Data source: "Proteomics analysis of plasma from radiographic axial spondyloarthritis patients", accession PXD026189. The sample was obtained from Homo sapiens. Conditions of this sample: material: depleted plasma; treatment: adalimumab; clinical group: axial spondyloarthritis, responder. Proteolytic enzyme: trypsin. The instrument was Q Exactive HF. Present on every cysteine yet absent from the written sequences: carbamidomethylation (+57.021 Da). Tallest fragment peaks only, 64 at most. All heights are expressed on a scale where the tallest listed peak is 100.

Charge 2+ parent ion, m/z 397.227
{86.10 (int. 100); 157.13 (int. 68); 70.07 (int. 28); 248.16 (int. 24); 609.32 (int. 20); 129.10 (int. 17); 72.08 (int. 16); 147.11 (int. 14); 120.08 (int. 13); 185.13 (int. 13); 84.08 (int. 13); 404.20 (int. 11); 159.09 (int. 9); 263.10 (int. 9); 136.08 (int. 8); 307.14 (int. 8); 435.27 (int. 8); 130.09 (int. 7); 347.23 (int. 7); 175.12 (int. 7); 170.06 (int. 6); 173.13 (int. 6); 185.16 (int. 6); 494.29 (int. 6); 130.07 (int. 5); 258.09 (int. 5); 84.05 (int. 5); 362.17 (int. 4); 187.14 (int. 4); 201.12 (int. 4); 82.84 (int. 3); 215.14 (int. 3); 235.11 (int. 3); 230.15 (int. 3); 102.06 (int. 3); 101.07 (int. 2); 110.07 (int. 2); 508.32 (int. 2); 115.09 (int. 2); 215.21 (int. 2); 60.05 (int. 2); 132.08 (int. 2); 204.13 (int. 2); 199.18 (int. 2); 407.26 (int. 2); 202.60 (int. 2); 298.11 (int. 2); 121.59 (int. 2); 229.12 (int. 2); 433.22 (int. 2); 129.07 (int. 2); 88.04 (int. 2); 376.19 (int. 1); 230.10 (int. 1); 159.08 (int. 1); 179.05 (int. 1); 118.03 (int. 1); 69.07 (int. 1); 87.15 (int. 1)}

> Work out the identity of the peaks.
147.11 y1 +K | 248.16 y2 +T | 347.23 y3 +V | 494.29 y4 +F | 609.32 y5 +D | 185.13 b2 +AL | 129.10 y1-H2O | 130.09 y1-NH3 | 230.15 y2-H2O | 157.13 a2 | 173.13 internal VT-CO | 201.12 internal VT | 229.12 internal LD | 235.11 internal DF-CO | 263.10 internal DF | 362.17 internal DFV | 376.19 internal LDF | 72.08 Imm-V | 84.08 Imm-K-NH3 | 86.10 Imm-L/I | 88.04 Imm-D | 120.08 Imm-F

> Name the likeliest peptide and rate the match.
ALDFVTK, 0.98